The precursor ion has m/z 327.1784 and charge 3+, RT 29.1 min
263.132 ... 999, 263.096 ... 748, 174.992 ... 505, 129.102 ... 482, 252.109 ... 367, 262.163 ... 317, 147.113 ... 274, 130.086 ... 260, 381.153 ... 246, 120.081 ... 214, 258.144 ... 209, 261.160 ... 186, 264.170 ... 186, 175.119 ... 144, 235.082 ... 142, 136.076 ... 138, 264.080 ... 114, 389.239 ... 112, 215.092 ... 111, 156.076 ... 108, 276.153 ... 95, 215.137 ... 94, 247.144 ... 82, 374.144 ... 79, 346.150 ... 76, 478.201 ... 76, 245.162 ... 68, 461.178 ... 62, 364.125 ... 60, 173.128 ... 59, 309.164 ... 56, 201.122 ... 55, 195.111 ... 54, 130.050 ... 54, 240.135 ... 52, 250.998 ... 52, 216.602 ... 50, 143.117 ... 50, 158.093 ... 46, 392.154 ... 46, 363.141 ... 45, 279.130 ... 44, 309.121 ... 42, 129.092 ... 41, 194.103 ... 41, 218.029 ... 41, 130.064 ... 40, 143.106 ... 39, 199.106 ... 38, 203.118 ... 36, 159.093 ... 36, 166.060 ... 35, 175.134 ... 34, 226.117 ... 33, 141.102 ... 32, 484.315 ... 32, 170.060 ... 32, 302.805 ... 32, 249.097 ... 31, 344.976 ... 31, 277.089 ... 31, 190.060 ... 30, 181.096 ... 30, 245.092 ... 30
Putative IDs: {"NHEPLLEK": "99%"}
Elemental formula: C43H70N12O14
Calculated monoisotopic mass: 978.5134 Da
Precursor error: -0.1 ppm
Matched intensity: 31%
Bonds covered: 6 of 7
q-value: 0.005
Precursor neutral mass: 978.513 Da
Specificity: one end was not made by the enzyme
Residues whose order the peaks leave open: N1-H2
Ion assignments: y1 (147.113) | y2 (276.153) | y3 (389.239) | b2 (252.109) | b3 (381.153) | b4 (478.201) | y1-H2O (129.102) | y1-NH3 (130.086) | y2-H2O (258.144) | y4-H2O (484.315) | b2-NH3 (235.082) | b3-H2O (363.141) | b3-NH3 (364.125) | b4-NH3 (461.178)

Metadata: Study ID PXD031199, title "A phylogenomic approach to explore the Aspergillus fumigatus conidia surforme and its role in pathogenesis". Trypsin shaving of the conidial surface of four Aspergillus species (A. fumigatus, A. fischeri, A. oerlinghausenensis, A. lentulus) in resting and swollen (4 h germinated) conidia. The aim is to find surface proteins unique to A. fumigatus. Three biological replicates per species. The proteins had been digested by trypsin. Data were collected on Q Exactive HF.